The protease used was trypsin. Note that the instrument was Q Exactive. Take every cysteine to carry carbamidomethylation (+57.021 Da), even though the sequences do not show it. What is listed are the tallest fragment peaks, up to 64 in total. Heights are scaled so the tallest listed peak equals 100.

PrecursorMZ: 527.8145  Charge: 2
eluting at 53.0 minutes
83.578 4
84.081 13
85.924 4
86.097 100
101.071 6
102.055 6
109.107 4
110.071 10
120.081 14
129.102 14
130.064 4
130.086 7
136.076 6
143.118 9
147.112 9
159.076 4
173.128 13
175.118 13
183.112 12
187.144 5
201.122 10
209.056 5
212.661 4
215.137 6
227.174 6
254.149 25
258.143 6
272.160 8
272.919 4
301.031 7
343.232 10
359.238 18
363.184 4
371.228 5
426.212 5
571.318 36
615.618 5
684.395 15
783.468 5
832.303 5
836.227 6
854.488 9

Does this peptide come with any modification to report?
None.

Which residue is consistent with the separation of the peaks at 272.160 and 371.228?
The peaks are 99.068 apart, matching valine (V) with residue mass 99.068.

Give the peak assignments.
{"y1": 175.118, "y3": 359.238, "y5": 571.318, "y6": 684.395, "y7": 783.468, "b2": 201.122, "b3": 272.160, "b4": 371.228, "b2-H2O": 183.112, "b3-H2O": 254.149, "a2": 173.128, "a4": 343.232, "int(SA)": 159.076, "int(SAV)": 258.143, "immonium L/I": 86.097}

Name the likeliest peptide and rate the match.
LSAVIPDAIR, 99%

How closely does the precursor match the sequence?
From the calculated m/z, 527.8164, an error of -3.6 ppm follows.

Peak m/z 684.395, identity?
m/z 684.395 is assigned as y6, that is, the last 6 residues (IPDAIR), charge 1+.